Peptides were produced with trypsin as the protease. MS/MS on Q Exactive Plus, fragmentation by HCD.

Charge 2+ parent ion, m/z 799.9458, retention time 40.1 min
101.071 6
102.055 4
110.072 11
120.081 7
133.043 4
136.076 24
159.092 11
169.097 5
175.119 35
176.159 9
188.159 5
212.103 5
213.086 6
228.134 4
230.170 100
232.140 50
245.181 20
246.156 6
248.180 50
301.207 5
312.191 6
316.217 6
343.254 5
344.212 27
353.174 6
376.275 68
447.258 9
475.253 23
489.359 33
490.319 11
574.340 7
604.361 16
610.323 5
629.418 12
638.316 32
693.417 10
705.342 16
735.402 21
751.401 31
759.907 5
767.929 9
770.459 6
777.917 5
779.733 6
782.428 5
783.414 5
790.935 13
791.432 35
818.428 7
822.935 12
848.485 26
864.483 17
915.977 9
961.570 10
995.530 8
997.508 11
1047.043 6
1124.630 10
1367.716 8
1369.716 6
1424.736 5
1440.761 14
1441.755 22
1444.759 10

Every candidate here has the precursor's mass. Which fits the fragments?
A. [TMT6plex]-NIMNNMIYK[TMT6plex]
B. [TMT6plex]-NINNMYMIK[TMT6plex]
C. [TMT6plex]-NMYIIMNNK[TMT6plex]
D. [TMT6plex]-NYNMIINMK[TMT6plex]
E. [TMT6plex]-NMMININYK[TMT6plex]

[TMT6plex]-NMYIIMNNK[TMT6plex], option C.

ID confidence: confident
Explained peaks:
136.076,immonium Y
230.170,tag ion
316.217,a1
344.212,b1
376.275,y1
447.258,a2
475.253,b2
490.319,y2
604.361,y3
610.323,a3
638.316,b3
735.402,y4
751.401,b4
790.935,parent-18^2
791.432,parent-17^2
848.485,y5
864.483,b5
961.570,y6
995.530,b6
1124.630,y7